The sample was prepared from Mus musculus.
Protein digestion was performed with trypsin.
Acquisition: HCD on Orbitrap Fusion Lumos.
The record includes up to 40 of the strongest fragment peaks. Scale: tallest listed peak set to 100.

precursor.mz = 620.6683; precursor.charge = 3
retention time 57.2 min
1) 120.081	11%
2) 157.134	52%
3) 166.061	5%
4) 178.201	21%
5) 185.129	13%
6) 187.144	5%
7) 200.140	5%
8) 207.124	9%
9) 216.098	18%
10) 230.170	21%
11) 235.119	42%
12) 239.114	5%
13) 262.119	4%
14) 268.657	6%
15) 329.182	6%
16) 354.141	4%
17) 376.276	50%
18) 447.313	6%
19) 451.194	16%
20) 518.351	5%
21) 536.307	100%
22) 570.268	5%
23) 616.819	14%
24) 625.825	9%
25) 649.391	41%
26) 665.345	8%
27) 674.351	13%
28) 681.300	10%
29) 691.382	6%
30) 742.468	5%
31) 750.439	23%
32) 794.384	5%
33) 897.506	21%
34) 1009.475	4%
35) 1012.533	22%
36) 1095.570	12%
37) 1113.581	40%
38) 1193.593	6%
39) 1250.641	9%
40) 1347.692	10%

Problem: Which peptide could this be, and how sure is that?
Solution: ALTNLPHTDFTLC[Carbamidomethyl]K[TMT6plex]
Match probability: 99%

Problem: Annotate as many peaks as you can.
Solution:
536.307: y2+
157.134: a2+
376.276: y1+
235.119: int(PH)
649.391: y3+
1113.581: y7+
750.439: y4+
1012.533: y6+
230.170: whole tag
897.506: y5+
216.098: int(TN)
451.194: int(PHTD)
616.819: y8-H2O++
185.129: b2+
674.351: y9++
1095.570: y7-H2O+
120.081: imm(F)
1347.692: y9+
1250.641: y8+
207.124: int(PH-CO)
625.825: y8++
665.345: y9-H2O++
268.657: y2++
1193.593: b11-H2O+
329.182: int(LTN)
239.114: int(HT)
354.141: int(HTD)